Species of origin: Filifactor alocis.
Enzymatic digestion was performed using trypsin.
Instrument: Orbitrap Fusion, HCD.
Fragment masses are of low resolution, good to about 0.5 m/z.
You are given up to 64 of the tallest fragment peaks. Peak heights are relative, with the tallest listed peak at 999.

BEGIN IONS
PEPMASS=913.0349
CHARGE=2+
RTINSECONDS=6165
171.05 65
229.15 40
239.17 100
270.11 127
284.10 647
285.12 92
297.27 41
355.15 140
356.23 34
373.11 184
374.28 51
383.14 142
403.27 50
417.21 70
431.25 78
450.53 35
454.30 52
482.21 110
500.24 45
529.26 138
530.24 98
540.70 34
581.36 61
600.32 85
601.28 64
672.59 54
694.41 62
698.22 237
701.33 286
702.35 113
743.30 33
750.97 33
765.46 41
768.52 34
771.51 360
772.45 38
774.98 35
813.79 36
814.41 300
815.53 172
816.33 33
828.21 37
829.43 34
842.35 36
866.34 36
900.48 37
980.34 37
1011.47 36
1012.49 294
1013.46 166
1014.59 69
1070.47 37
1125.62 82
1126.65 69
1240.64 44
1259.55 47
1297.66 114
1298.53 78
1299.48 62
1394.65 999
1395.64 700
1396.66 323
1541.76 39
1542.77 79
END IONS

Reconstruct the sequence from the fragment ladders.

Neutral mass 1824.055 Da (precursor m/z 913.0349, 2+).

We read the y series from the C-terminus, starting from water plus a proton (19.018):
y ion 373.11: +354.09 = residues left unassigned
y ion 529.26: +156.15 = possibly R, or G + V
y ion 600.32: +71.06 = A
y ion 701.33: +101.01 = T
y ion 814.41: +113.08 = L/I
y ion 1012.49: +198.08 = possibly P + T, or V + V
y ion 1125.62: +113.13 = L/I
y ion 1240.64: +115.02 = D
y ion 1297.66: +57.02 = G
y ion 1394.65: +96.99 = P
y ion 1541.76: +147.11 = F
Gap between the last y ion and the whole peptide (MH+): 283.30 = possibly P + W

b ions in order from the N-terminus, measured from a proton (1.007):
b2 171.05: +170.04 = possibly A + V, or G + L/I
b3 284.10: +113.05 = L/I
b4 431.25: +147.15 = F
b ion 1011.47: +580.22 = residues left unassigned

These singly charged ions give only part of the sequence: <gap 170.04>LFPGDL<gap 198.08>LTA<gap 156.15><gap 354.09>. I and L are not distinguished.

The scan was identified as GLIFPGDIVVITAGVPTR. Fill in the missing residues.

- GL: calculated 170.106, observed 170.04
- VV: calculated 198.137, observed 198.08
- GV: calculated 156.090, observed 156.15
- PTR: calculated 354.202, observed 354.09
Its calculated mass is 1824.051 Da, and the precursor gives 1824.055.

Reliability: 99%
Ions assigned: 1394.65 is y14, 1395.64 is y14+i, 284.10 is b3, 771.51 is y15²⁺, 814.41 is y8, 1012.49 is y10, 701.33 is y7, 698.22 is y14²⁺, 373.11 is y3, 815.53 is y8+i, 1013.46 is y10+i, 355.15 is y3-H2O, 529.26 is y5, 1297.66 is y13, 702.35 is y7+i, 600.32 is y6, 1125.62 is y11, 1298.53 is y13+i, 431.25 is b4, 1126.65 is y11+i, 171.05 is b2, 454.30 is y4-H2O, 374.28 is y3+i, 403.27 is a4, 500.24 is a5, 1240.64 is y12, 1541.76 is y15, 1011.47 is b10, 356.23 is y3-H2O+i